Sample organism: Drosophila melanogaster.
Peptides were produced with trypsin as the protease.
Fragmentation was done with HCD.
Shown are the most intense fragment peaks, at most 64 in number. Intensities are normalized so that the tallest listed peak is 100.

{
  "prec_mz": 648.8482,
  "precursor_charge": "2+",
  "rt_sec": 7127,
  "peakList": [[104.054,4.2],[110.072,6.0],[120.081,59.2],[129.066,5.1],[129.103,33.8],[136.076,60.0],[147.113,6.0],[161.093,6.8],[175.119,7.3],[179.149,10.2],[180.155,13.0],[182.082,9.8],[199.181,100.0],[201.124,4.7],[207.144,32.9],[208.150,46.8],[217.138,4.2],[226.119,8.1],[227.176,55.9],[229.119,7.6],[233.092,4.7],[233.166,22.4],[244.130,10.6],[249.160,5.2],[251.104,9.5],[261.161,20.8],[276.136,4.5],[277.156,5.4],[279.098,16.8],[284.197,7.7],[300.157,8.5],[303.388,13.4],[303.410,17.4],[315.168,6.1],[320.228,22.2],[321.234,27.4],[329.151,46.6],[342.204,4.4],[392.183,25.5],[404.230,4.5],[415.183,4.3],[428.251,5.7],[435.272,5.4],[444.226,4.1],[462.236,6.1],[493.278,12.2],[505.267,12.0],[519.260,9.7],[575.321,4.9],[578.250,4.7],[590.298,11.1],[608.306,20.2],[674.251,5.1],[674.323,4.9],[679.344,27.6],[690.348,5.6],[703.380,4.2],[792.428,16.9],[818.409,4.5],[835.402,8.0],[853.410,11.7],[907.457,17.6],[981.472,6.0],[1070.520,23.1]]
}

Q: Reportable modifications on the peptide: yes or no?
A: No modifications to list.

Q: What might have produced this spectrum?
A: LLYDLADKFGAA
Estimated confidence: 99%

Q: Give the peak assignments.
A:
120.08: immonium F
129.07: GA internal
136.08: immonium Y
161.09: y2
199.18: a2
201.12: DL-CO internal
227.18: b2
229.12: DL internal
244.13: DK internal
249.16: LY-CO internal
251.10: YD-CO internal
276.14: FGA internal
277.16: LY internal
279.10: YD internal
300.16: DLA internal
315.17: ADK internal
392.18: LYD internal
404.23: KFGA internal
415.18: DLAD internal
428.25: LADK internal
462.24: ADKF internal
493.28: y5
505.27: b4
590.30: y6-H2O
608.31: y6
679.34: y7
792.43: y8
907.46: y9
1070.52: y10

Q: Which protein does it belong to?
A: LD07532p (wal, Q7KLW5), residues 243 to 254.